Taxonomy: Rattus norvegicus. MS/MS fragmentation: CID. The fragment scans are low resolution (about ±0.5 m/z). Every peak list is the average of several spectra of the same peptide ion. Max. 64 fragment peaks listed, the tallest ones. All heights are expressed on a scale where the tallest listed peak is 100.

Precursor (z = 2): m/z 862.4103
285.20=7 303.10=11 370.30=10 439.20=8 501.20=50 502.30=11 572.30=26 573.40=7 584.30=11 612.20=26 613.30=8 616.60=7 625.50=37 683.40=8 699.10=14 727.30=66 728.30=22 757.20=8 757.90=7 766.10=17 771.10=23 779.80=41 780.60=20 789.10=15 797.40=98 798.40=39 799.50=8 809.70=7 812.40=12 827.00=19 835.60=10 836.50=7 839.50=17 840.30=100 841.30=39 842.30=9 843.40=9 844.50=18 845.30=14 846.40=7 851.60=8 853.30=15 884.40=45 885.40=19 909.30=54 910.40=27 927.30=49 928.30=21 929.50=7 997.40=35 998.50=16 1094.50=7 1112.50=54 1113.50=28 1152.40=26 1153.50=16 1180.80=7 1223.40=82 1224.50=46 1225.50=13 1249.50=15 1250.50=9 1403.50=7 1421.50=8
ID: EDDVEAQPLPEPTQR
Posterior probability: 90%
Runners-up: n/a
Modified residues: none | Elemental formula: C72H114N20O29 | Calculated monoisotopic mass: 1722.8061 Da
Assignments: 285.20 -> y_2-H2O, 303.10 -> y_2, 501.20 -> y_4, 502.30 -> y_4 isotope, 612.20 -> y_5-H2O, 727.30 -> y_6, 728.30 -> y_6 isotope, 840.30 -> y_7, 841.30 -> y_7 isotope, 853.30 -> prec-H2O 2+, 884.40 -> b_8, 885.40 -> b_8 isotope, 997.40 -> b_9, 998.50 -> b_9 isotope, 1094.50 -> b_10, 1223.40 -> b_11, 1224.50 -> b_11 isotope, 1403.50 -> b_13-H2O, 1421.50 -> b_13